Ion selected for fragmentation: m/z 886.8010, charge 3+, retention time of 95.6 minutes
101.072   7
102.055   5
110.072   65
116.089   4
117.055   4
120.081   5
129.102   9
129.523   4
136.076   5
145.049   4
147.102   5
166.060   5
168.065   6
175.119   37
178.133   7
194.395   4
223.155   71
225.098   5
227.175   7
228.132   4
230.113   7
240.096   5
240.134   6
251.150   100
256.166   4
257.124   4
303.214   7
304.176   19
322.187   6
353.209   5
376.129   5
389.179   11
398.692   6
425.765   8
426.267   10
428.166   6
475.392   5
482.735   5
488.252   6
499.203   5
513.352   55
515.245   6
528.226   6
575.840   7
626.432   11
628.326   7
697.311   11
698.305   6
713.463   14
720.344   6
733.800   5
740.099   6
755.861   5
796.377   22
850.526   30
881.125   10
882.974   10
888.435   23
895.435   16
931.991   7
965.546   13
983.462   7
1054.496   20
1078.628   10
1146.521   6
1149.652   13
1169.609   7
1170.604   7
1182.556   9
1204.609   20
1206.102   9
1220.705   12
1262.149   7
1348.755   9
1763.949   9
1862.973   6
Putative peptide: HLASC(cam)GAVVSAEQQAALDHSIPIKR
Confidence: 99%
Chemical formula: C113H188N36O36S; Mass error: +3.9 ppm; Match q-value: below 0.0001; Protein's organism: Chlamydomonas reinhardtii; Order taken from the database: H1-L2, S4-A7, S10-E12, P22-I23
Peak identities:
immonium Q: 101.072
immonium E: 102.055
immonium H: 110.072
y1: 175.119
a2: 223.155
int HS: 225.098
int GAV: 228.132
b2: 251.150
int AAL: 256.166
int QQ: 257.124
y2: 303.214
b3-H2O: 304.176
b3: 322.187
int ASC(cam)G: 376.129
b8 2+: 398.692
y7 2+: 425.765
b10-H2O 2+: 482.735
y4: 513.352
y5: 626.432
b7: 697.311
y6: 713.463
b8: 796.377
y7: 850.526
p-NH3 3+: 881.125
b9: 895.435
y17 2+: 931.991
y8: 965.546
y9: 1078.628
y10: 1149.652
b12: 1182.556
y23 2+: 1204.609
y11: 1220.705
y12: 1348.755
y16: 1763.949
y17: 1862.973

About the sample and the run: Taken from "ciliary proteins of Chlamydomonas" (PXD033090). Species: Chlamydomonas reinhardtii. Enzyme: trypsin. Setup: Q Exactive HF, HCD.